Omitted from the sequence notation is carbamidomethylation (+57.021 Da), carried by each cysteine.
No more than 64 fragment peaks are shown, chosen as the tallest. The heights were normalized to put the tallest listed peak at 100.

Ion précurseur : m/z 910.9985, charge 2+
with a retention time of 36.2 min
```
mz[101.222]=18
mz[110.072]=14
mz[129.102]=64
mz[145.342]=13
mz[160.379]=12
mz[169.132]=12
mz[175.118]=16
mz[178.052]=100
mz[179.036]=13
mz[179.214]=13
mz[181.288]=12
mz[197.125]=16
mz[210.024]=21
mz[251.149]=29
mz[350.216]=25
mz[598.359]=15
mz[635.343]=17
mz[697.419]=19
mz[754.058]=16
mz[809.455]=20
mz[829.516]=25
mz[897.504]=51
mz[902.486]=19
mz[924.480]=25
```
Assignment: AKRPQLDDAEVPVVGAR
Conf.: 90%
Lower-ranked matches: none in contention
Mods: none
Monoisotopic mass: 1819.9904 Da
Matched intensity: 28%
Bonds covered: 5 of 16
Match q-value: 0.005
Protein: DUF5926 domain-containing protein (SCO3974, Q93J33)
Marked peaks: y1 = 175.118 | y6 = 598.359 | y7 = 697.419 | b7 = 809.455 | y9 = 897.504 | precursor-NH3++ = 902.486 | b8 = 924.480

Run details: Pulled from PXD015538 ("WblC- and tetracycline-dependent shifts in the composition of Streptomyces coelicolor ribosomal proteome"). Organism of origin: Streptomyces coelicolor A3(2). Sample details: strain: A3(2); material: 70S ribosome fraction; genotype: wblC deletion mutant; treatment: tetracycline; dose: 0.25 µg/ml; time: 2 h. The proteins underwent trypsin digestion. Data were collected with HCD fragmentation on Q Exactive.